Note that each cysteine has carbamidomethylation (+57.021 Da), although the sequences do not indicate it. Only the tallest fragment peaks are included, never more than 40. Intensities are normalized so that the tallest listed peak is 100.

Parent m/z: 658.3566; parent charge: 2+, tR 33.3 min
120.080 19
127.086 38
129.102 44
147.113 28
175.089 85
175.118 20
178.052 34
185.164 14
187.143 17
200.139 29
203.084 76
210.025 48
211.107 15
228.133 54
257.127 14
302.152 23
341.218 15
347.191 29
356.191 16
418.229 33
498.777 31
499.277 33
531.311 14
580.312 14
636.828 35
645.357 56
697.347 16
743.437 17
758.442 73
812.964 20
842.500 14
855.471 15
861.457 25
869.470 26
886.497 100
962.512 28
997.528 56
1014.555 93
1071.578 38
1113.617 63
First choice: AMVQQINLAAEK (0.99)
Modified residues: none
Chemical formula: C56H98N16O18S
Theoretical neutral mass: 1314.6966 Da
Error: +1.6 ppm
Cleavages seen: 9 of 11
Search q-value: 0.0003
Measured neutral mass: 1314.699 Da
Order not shown by the fragments: A1-M2, A10-E11
Peak assignments:
120.080 19 ?
127.086 38 ?
129.102 44 y_1-18
147.113 28 y_1
175.089 85 a_2
175.118 20 ?
178.052 34 ?
185.164 14 ?
187.143 17 ?
200.139 29 int(VQ-28)
203.084 76 b_2
210.025 48 ?
211.107 15 ?
228.133 54 int(VQ)
257.127 14 ?
302.152 23 b_3
341.218 15 int(INL)
347.191 29 y_3
356.191 16 int(VQQ)
418.229 33 y_4
498.777 31 y_9-18^2
499.277 33 y_9-18^2 M+1
531.311 14 y_5
580.312 14 ?
636.828 35 ?
645.357 56 y_6
697.347 16 ?
743.437 17 ?
758.442 73 y_7
812.964 20 ?
842.500 14 ?
855.471 15 ?
861.457 25 ?
869.470 26 y_8-17
886.497 100 y_8
962.512 28 ?
997.528 56 y_9-17
1014.555 93 y_9
1071.578 38 ?
1113.617 63 y_10

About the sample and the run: Peptides were generated by digestion with trypsin. Instrument and fragmentation method: LTQ Orbitrap Elite, HCD.